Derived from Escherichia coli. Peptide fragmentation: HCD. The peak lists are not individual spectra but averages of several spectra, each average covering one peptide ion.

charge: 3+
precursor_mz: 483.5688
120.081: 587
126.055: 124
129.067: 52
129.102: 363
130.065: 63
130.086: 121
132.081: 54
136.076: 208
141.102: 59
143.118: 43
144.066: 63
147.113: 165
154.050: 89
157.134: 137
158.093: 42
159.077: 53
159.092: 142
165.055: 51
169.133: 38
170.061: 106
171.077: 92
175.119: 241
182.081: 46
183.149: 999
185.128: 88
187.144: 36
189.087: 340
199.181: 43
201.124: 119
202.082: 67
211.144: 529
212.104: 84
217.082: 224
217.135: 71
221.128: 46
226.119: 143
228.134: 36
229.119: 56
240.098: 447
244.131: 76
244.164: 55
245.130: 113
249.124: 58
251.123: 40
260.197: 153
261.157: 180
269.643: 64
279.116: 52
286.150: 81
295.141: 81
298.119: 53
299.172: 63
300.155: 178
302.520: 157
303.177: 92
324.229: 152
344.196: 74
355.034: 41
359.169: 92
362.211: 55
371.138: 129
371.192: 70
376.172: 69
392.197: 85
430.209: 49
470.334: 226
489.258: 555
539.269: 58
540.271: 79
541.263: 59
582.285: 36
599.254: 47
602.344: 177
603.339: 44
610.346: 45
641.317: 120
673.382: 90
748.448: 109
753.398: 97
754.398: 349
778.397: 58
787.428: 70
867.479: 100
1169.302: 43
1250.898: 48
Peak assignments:
120.081  immonium F
158.093  y1-NH3
159.092  immonium W
175.119  y1
202.082  b2
245.130  y3++
286.150  y2-NH3
299.172  NAL internal
303.177  y2
359.169  PFN internal
430.209  PFNA internal
489.258  y3
602.344  y4
603.339  y4 13C
673.382  y5
787.428  y6
Top hit: SNDTPFNALWQR
How sure: very high
Molecular formula: C64H93N19O20 | Intensity explained: 23% | Bonds covered: 7 of 11 | Order taken from the database: S1-N2, D3-F6